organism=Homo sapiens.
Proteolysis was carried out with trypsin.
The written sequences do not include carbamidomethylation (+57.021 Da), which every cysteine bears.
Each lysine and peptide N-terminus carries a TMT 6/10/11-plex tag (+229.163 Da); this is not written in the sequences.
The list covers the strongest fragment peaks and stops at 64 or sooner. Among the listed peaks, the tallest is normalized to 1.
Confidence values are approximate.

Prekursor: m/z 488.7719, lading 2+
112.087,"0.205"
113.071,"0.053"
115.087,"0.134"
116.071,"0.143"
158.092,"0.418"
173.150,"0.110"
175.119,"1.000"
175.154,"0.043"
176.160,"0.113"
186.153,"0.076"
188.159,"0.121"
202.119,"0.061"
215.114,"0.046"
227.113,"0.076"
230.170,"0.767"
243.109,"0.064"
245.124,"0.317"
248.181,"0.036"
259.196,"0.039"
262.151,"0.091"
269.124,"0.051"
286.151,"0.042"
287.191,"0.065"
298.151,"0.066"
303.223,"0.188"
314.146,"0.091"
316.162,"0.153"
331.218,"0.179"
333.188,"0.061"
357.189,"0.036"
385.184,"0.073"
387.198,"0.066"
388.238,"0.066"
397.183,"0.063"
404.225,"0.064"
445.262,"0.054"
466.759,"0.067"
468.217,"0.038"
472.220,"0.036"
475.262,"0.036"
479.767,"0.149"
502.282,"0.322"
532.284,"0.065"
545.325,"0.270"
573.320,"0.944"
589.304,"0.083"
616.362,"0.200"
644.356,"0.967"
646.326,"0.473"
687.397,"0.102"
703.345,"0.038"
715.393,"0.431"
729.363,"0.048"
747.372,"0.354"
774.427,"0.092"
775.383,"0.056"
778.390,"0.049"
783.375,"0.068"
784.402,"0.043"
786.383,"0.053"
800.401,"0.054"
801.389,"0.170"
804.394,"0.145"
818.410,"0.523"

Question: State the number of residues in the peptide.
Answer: 9 residues long.

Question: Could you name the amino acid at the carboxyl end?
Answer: The residue is arginine (R).

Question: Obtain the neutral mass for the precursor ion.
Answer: That works out to 975.529 Da: (m/z − 1.00728) × 2.

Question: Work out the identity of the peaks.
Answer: 175.119 -> y1+; 262.151 -> y2+; 333.188 -> y3+; 404.225 -> y4+; 475.262 -> y5+; 532.284 -> y6+; 589.304 -> y7+; 646.326 -> y8+; 331.218 -> b1+; 388.238 -> b2+; 445.262 -> b3+; 502.282 -> b4+; 573.320 -> b5+; 644.356 -> b6+; 715.393 -> b7+; 158.092 -> y1-NH3+; 245.124 -> y2-NH3+; 316.162 -> y3-NH3+; 387.198 -> y4-NH3+; 286.151 -> y7-H2O++; 303.223 -> a1+; 545.325 -> a5+; 616.362 -> a6+; 687.397 -> a7+; 479.767 -> prec-H2O++; 243.109 -> int. GGGA; 112.087 -> Imm-R-NH3; 230.170 -> whole tag

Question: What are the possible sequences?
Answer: TGGGAAASR
Chance of being right: 99%

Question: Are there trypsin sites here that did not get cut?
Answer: No.

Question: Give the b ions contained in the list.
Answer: b1, b2, b3, b4, b5, b6 and b7.

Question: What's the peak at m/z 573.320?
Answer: At m/z 573.320 the ion is b5+, which denotes the first 5 residues (TGGGA), charge 1+.